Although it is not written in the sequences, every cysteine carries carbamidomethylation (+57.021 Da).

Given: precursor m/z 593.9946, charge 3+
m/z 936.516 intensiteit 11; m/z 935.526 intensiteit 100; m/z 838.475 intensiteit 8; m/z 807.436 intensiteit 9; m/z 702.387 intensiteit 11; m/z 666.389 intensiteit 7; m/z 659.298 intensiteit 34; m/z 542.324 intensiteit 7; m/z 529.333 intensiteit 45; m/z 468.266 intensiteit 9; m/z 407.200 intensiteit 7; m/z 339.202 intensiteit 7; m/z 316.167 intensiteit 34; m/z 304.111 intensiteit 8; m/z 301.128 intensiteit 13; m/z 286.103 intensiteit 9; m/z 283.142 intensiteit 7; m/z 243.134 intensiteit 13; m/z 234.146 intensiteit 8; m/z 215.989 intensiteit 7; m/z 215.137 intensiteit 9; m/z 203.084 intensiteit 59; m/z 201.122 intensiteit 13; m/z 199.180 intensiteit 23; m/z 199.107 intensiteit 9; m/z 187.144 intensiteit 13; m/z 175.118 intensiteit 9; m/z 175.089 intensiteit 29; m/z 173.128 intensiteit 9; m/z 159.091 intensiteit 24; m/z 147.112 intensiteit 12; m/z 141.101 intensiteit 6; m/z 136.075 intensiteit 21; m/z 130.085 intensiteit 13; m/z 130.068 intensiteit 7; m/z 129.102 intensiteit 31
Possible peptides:
  MALLESSLPATHPVVSK (secure)
PTMs: none; Elemental formula: C79H134N20O24S; Calculated mass: 1778.9601 Da; Cleavages seen: 8 of 16; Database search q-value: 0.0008; Precursor neutral mass: 1778.962 Da; Termini: one end was not made by the enzyme
Fragment annotation:
m/z 936.516 intensiteit 11 unknown; m/z 935.526 intensiteit 100 y9; m/z 838.475 intensiteit 8 y8; m/z 807.436 intensiteit 9 unknown; m/z 702.387 intensiteit 11 unknown; m/z 666.389 intensiteit 7 y6; m/z 659.298 intensiteit 34 unknown; m/z 542.324 intensiteit 7 unknown; m/z 529.333 intensiteit 45 y5; m/z 468.266 intensiteit 9 y9^2; m/z 407.200 intensiteit 7 internal PATH; m/z 339.202 intensiteit 7 unknown; m/z 316.167 intensiteit 34 b3; m/z 304.111 intensiteit 8 internal ESS; m/z 301.128 intensiteit 13 unknown; m/z 286.103 intensiteit 9 internal ESS-18; m/z 283.142 intensiteit 7 unknown; m/z 243.134 intensiteit 13 internal LE; m/z 234.146 intensiteit 8 y2; m/z 215.989 intensiteit 7 unknown; m/z 215.137 intensiteit 9 internal LE-28; m/z 203.084 intensiteit 59 b2; m/z 201.122 intensiteit 13 internal SL; m/z 199.180 intensiteit 23 unknown; m/z 199.107 intensiteit 9 unknown; m/z 187.144 intensiteit 13 unknown; m/z 175.118 intensiteit 9 unknown; m/z 175.089 intensiteit 29 a2; m/z 173.128 intensiteit 9 internal SL-28; m/z 159.091 intensiteit 24 unknown; m/z 147.112 intensiteit 12 y1; m/z 141.101 intensiteit 6 unknown; m/z 136.075 intensiteit 21 unknown; m/z 130.085 intensiteit 13 y1-17; m/z 130.068 intensiteit 7 unknown; m/z 129.102 intensiteit 31 y1-18

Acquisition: Protein digestion was performed with trypsin. Acquisition instrument: Q Exactive Plus.